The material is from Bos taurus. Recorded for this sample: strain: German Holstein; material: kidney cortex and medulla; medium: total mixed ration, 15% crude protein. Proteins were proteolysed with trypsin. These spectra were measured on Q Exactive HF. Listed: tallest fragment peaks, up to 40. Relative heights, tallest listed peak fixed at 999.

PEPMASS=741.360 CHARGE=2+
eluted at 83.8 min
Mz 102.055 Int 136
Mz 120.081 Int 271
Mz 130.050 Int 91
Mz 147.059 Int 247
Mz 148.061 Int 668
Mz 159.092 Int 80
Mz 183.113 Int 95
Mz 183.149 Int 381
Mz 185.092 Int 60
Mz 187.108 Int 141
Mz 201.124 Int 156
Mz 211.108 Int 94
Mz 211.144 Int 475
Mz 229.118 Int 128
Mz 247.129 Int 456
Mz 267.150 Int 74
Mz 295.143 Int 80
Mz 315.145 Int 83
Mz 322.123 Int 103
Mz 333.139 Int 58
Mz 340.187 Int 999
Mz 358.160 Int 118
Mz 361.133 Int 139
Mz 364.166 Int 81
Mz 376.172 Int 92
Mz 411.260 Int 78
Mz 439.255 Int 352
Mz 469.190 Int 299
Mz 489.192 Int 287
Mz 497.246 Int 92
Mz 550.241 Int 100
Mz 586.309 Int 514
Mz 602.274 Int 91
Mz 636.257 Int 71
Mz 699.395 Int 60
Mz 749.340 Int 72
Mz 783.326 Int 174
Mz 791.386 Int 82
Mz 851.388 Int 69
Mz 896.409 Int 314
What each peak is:
148.061 y1
247.129 y2
376.172 y3
586.309 y5
699.395 y6
295.143 b2
469.190 b3
783.326 b5
896.409 b6
130.050 y1-H2O
229.118 y2-H2O
358.160 y3-H2O
267.150 a2
183.149 int(IP-CO)
211.144 int(IP)
315.145 int(WQ)
322.123 int(FC[Propionamide])
333.139 int(C[Propionamide]W-CO)
340.187 int(PIE)
361.133 int(C[Propionamide]W)
439.255 int(PIEV)
489.192 int(C[Propionamide]WQ)
602.274 int(C[Propionamide]WQI)
636.257 int(FC[Propionamide]WQ)
102.055 immonium E
120.081 immonium F
159.092 immonium W
Interpretation: FFC[Propionamide]WQIPIEVE
Confidence: almost certain
Alternatives: none
Mods: propionamide on C3; Monoisotopic mass: 1480.7061 Da; Bonds covered: 7 of 10; From protein: NPC intracellular cholesterol transporter 2 (NPC2, P79345); Location: 138-148; Taxon: Bos taurus; Observed mass: 1480.705 Da; Peptide ends: one end was not made by the enzyme; Stretches of unproven order: W4-Q5, P7-I8